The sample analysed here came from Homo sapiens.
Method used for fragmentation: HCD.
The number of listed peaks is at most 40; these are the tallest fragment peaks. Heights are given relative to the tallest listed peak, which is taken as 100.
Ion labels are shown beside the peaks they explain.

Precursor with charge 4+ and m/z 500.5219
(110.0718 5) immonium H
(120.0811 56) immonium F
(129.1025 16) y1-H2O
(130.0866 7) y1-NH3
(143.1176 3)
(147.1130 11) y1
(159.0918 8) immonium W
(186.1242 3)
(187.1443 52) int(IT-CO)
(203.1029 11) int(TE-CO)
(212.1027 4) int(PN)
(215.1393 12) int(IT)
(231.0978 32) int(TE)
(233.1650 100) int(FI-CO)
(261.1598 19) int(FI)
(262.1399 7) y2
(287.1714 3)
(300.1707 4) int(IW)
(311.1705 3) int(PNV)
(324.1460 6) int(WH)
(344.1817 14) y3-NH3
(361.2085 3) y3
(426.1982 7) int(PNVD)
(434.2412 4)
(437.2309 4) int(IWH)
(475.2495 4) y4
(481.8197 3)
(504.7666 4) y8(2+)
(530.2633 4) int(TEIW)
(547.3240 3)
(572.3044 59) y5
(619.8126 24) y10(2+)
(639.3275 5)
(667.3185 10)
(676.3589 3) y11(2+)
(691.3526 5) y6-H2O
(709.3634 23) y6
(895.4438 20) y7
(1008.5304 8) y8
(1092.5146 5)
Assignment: PKM[Oxidation]KFITEIWHPNVDK
How sure: 0.90
Modifications: oxidation on M3 | Chemical formula: C93H143N23O24S | Monoisotopic mass: 1998.0397 Da | Mass error: +9.4 ppm | Intensity explained: 93% | From protein: Ubiquitin-conjugating enzyme E2 G1 (UBE2G1, P62253) | Residues: 70-85 | Order taken from the database: P1-F5, T7-E8